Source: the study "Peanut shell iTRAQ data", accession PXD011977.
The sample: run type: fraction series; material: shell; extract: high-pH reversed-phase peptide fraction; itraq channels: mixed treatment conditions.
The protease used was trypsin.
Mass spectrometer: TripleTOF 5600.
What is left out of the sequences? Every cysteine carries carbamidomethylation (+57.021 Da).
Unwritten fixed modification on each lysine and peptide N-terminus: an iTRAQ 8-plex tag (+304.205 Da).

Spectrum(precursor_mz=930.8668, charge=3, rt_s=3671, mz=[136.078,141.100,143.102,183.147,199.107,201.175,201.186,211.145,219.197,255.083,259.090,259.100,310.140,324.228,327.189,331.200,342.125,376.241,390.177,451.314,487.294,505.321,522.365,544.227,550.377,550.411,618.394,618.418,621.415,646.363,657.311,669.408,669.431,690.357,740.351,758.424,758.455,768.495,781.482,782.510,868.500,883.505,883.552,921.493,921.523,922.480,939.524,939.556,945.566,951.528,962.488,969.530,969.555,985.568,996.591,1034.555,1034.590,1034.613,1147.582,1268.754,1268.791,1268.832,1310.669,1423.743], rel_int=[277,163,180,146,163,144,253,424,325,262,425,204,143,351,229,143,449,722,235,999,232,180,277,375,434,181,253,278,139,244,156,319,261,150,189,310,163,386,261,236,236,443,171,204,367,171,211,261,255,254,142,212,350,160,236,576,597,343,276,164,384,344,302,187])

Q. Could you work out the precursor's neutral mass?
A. Mass (neutral) 2789.579 Da, computed as (m/z − 1.00728) × 3.

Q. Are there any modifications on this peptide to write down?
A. No modification to report.

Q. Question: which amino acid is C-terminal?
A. K = lysine.

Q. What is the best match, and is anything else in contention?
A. TVIYSTPEDLVPLIYLFAK - very high, 99%

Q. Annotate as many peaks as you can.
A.
  451.314 y1+
  522.365 y2+
  669.431 y3+
  782.510 y4+
  945.566 y5+
  1268.791 y8+
  505.321 b2+
  618.418 b3+
  781.482 b4+
  868.500 b5+
  969.555 b6+
  1310.669 b9+
  1423.743 b10+
  996.591 y15-H2O++
  951.528 b6-H2O+
  324.228 int PLI
  487.294 int PLIY
  136.078 Y immonium

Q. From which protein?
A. DNA ligase (Ahy_B03g068584, A0A445AAD1), residues 201 to 219; the same sequence is also encoded elsewhere (other genes: 1).

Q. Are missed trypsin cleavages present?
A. No.